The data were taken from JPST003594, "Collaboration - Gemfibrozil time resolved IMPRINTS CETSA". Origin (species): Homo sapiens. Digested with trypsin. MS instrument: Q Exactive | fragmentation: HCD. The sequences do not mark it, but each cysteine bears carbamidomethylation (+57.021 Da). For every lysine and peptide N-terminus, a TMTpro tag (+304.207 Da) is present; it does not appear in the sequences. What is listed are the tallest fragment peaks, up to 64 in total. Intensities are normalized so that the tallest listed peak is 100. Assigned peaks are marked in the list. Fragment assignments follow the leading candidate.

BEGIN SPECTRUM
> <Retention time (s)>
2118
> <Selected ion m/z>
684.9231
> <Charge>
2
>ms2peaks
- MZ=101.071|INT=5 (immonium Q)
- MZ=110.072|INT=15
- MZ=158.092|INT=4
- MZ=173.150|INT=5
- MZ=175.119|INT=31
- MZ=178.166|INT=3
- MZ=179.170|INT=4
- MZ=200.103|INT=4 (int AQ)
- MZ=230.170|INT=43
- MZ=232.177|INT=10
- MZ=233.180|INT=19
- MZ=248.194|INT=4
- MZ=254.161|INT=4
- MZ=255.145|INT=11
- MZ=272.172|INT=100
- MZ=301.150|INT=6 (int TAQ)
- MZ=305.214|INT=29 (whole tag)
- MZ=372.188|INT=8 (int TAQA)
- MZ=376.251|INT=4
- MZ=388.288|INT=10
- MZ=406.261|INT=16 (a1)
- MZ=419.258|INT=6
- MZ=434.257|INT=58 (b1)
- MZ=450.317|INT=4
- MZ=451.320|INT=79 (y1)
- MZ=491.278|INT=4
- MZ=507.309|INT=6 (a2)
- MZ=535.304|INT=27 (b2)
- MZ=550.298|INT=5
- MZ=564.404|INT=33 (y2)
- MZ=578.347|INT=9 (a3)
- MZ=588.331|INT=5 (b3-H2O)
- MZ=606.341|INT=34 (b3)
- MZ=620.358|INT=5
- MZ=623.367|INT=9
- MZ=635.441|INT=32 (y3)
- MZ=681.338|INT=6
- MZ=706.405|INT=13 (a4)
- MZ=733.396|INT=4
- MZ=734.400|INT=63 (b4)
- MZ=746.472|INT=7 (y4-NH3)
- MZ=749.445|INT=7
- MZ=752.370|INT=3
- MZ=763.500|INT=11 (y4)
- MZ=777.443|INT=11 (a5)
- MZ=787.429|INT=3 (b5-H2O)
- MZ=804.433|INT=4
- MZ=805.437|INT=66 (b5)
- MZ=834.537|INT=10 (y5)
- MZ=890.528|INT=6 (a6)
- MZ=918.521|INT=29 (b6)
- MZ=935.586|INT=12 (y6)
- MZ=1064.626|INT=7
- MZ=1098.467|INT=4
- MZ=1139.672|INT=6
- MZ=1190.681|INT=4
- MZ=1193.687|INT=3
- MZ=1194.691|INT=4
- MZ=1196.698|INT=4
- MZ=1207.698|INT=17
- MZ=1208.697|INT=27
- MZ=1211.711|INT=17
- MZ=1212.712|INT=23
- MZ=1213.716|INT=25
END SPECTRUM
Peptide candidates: {"ETAQALK": "90%", "ETAQAIK": "5%"}
These differ only by I and L, which have the same mass.
Mods: only the fixed ones
Molecular formula: C48[13C]14H107N11[15N]4O18
Monoisotopic mass: 1367.8270 Da
Bond coverage: 6 of 6
Measured neutral mass: 1367.832 Da